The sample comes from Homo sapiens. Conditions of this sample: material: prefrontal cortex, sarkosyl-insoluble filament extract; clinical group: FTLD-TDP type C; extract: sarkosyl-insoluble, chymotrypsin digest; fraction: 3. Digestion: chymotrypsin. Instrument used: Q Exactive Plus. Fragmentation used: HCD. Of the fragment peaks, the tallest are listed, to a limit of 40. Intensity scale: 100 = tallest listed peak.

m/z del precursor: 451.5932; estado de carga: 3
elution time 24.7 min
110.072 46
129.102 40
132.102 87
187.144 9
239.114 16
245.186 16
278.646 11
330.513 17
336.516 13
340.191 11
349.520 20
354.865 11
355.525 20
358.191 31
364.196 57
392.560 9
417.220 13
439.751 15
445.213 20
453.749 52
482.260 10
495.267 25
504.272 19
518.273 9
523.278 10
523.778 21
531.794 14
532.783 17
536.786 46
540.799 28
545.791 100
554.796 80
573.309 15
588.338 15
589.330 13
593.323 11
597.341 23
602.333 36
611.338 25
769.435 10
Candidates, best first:
1. SRNSKPVHTTIL 0.99
Molecular formula: C58H101N19O18; Bond coverage: 7 of 11; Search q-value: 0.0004; Organism: Homo sapiens; Measured neutral mass: 1351.758 Da
Identified fragments: 545.791: b10-H2O^2+; 132.102: y1; 554.796: b10^2+; 453.749: b8^2+; 110.072: imm. H; 602.333: b11-H2O^2+; 611.338: b11^2+; 495.267: b9-H2O^2+; 445.213: b4; 504.272: b9^2+; 239.114: internal-HT; 245.186: y2; 573.309: b5; 417.220: a4; 278.646: b5-NH3^2+; 769.435: b7